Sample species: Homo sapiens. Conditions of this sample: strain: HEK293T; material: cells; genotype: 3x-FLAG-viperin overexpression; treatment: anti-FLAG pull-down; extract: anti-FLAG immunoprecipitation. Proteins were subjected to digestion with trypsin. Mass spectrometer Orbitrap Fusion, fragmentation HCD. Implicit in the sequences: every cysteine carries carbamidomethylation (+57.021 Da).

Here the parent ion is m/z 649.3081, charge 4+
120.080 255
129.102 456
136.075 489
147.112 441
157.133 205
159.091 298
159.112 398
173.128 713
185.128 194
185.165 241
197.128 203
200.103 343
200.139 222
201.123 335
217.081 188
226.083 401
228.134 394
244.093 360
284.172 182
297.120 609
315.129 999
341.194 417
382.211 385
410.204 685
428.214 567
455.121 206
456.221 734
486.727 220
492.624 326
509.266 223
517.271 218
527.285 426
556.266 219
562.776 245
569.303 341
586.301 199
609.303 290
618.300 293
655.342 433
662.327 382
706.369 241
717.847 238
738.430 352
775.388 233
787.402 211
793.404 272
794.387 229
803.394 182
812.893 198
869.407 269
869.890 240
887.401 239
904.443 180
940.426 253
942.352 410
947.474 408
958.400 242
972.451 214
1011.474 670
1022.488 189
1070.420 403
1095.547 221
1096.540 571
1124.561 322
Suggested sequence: ENALVQMADGNQAQLAM(ox)SHLN(deam)GHK [0.99]
Modified residues: oxidation on M17 and deamidation on N21 | Elemental formula: C106H172N34O38S2 | Calculated mass: 2593.2013 Da | Matched intensity: 58% | Backbone bonds with an ion: 18 of 23 | Observed mass: 2593.203 Da | Order taken from the database: E1-N2, M7-A8, G10-Q12, A13-Q14
Fragment annotation: 129.102 (y1-H2O), 147.112 (y1), 157.133 (internal-AL-CO), 185.128 (internal-AL), 200.103 (internal-QA), 200.139 (internal-VQ-CO), 226.083 (b2-H2O), 228.134 (internal-VQ), 244.093 (b2), 284.172 (y2), 297.120 (b3-H2O), 315.129 (b3), 341.194 (y3), 410.204 (b4-H2O), 428.214 (b4), 456.221 (y4), 509.266 (b5-H2O), 527.285 (b5), 562.776 (y10^2+), 569.303 (y5), 618.300 (y11-NH3^2+), 655.342 (b6), 662.327 (y12^2+), 706.369 (y6), 717.847 (y13-NH3^2+), 775.388 (y7-H2O), 793.404 (y7), 869.407 (y16^2+), 940.426 (y8), 947.474 (y9-CH4SO), 972.451 (b9), 1011.474 (y9), 1124.561 (y10)